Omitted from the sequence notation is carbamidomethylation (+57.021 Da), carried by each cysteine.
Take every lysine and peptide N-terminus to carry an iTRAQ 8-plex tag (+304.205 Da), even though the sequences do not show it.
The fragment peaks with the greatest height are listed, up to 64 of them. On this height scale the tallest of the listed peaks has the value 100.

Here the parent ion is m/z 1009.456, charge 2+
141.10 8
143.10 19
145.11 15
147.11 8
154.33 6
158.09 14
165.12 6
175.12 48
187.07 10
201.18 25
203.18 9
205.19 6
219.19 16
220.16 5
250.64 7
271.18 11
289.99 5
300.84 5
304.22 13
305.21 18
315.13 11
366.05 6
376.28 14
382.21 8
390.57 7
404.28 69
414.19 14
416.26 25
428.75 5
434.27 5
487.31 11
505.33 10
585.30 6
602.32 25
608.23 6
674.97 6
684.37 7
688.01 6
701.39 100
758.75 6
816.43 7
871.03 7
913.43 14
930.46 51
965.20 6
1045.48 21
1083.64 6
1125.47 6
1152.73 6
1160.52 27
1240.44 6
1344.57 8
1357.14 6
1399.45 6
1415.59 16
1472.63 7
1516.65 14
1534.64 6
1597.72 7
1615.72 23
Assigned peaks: y1 +R 175.12; y3 +QI 416.26; y5 +GE 602.32; y6 +V 701.39; y7 +D 816.43; y8 +N 930.46; y9 +D 1045.48; y10 +D 1160.52; b1 +V 404.28; b2 +T 505.33; y1-NH3 158.09; y2-NH3 271.18; y5-NH3 585.30; y6-NH3 684.37; y8-NH3 913.43; y12-H3PO4 1344.57; y13-H3PO4 1415.59; y14-H3PO4 1516.65; b2-H2O 487.31; a1 376.28; internal-GE 187.07; internal-GEQ 315.13; internal-VGEQ 414.19; whole tag 305.21
Possible sequences:
- VTAS(+79.97)DDDNDVGEQIR - 99%
Modified residues: phosphorylation on S4 | Molecular formula: C71[13C]7H129N23[15N]O36P | Residues the ladder does not order: A3-D5, G11-E12, Q13-I14

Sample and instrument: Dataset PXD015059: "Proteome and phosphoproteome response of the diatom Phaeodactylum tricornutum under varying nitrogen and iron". The material is from Phaeodactylum tricornutum. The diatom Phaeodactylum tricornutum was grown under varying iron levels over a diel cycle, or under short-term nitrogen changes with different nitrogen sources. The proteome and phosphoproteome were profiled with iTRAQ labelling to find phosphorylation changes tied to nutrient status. Sample conditions: material: cells; fraction: fraction 2. The peptides were measured on LTQ Orbitrap Velos.